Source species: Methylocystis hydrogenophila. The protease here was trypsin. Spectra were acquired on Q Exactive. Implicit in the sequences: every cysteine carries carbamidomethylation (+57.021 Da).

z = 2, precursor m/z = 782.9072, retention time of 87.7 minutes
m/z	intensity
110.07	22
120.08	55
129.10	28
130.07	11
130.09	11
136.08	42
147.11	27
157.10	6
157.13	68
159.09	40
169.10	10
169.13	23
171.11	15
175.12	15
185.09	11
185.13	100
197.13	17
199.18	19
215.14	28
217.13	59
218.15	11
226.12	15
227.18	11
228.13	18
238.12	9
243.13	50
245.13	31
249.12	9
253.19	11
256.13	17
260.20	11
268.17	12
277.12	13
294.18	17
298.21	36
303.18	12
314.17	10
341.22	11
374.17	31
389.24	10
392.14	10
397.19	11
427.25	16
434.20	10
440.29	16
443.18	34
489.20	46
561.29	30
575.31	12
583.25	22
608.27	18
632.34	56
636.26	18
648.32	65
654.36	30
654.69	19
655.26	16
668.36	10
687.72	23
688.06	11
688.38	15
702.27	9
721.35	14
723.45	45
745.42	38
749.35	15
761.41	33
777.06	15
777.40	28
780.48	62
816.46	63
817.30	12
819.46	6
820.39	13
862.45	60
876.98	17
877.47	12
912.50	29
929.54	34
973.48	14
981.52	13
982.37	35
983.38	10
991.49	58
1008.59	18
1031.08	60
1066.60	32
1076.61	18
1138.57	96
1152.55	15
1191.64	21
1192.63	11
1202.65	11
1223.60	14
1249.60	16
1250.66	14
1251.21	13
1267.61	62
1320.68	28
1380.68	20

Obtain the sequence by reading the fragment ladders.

For the precursor at m/z 782.9072 in charge state 2+, the neutral mass is 1563.800 Da.

y-ion series, C-terminus onward, starting at 19.018 (water plus a proton):
y1 147.11: +128.09 = K
y2 260.20: +113.09 = L/I
y3 389.24: +129.04 = E
y5 561.29: +172.05 = a gap that may be D + G (this step gives no order)
y6 648.32: +87.03 = S
y7 761.41: +113.09 = L/I
y8 862.45: +101.04 = T
y9 991.49: +129.04 = E
y10 1138.57: +147.08 = F
y11 1267.61: +129.04 = E
y12 1380.68: +113.07 = L/I
Last y ion to MH+: 184.13 = a gap that may be A + L/I (this step gives no order)

b ladder as read from the N-terminus, with a proton (1.007) as the base:
b2 185.13: +184.12 = a gap that may be A + L/I (this step gives no order)
b3 298.21: +113.08 = L/I
b4 427.25: +129.04 = E

Together the steps give [gap 184.12]LEFETLS[gap 172.05]ELK, with each open stretch written as its mass. L stands for leucine or isoleucine, which have the same mass.

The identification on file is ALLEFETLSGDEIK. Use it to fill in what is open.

- AL: calculated 184.121, observed 184.12
- GD: calculated 172.048, observed 172.05
Calculated mass 1563.803 Da; observed 1563.800 Da.

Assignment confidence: 99%
Peak assignments: b2 = 185.13; y10 = 1138.57; a2 = 157.13; y6 = 648.32; y11 = 1267.61; y8 = 862.45; y9 = 991.49; imm F = 120.08; b3 = 298.21; y7 = 761.41; y5 = 561.29; y1-H2O = 129.10; y1 = 147.11; y12 = 1380.68; b4 = 427.25; y11-H2O = 1249.60; y9-H2O = 973.48; y2 = 260.20; y1-NH3 = 130.09; y3 = 389.24